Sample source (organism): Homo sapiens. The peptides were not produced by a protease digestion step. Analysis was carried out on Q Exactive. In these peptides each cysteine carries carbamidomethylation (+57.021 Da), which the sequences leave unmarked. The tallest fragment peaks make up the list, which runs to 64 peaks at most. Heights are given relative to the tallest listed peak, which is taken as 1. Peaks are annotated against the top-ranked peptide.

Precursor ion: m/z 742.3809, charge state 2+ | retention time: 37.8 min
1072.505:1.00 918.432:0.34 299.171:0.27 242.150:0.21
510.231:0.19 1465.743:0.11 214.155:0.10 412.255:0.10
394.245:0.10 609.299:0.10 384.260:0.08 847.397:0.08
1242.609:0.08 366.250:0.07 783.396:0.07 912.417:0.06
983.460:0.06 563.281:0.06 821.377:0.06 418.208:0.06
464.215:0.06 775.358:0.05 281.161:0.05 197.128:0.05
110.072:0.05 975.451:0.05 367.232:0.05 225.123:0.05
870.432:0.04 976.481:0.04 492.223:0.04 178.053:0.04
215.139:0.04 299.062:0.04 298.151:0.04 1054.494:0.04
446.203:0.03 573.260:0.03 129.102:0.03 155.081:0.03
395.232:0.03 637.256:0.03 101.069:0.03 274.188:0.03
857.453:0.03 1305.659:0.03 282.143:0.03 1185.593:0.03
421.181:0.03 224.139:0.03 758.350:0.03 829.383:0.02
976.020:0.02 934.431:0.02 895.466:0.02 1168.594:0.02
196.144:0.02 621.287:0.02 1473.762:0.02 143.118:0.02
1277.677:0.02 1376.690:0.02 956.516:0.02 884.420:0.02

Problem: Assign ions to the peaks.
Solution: {"298.151": "y3", "510.231": "y5", "609.299": "y6", "821.377": "y8", "918.432": "y9", "975.451": "y10", "1072.505": "y11", "1185.593": "y12", "1242.609": "y13", "242.150": "b2", "299.171": "b3", "412.255": "b4", "492.223": "y5-18", "1054.494": "y11-18", "224.139": "b2-18", "225.123": "b2-17", "281.161": "b3-18", "282.143": "b3-17", "394.245": "b4-18", "395.232": "b4-17", "857.453": "b9-18", "956.516": "b10-18", "1168.594": "b12-18", "1305.659": "b13-18", "1376.690": "b14-18", "101.069": "a1", "214.155": "a2", "384.260": "a4", "155.081": "int PG", "197.128": "int VP", "421.181": "int PDHA", "464.215": "int PGPPD", "563.281": "int PGPPDV", "621.287": "int PPDVPD", "110.072": "immonium H"}

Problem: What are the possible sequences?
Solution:
  QLGLPGPPDVPDHAA, 99%

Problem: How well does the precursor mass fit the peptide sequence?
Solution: Since the calculated m/z is 742.3806, the error works out to +0.4 ppm.

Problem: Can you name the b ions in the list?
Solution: b2, b3 and b4.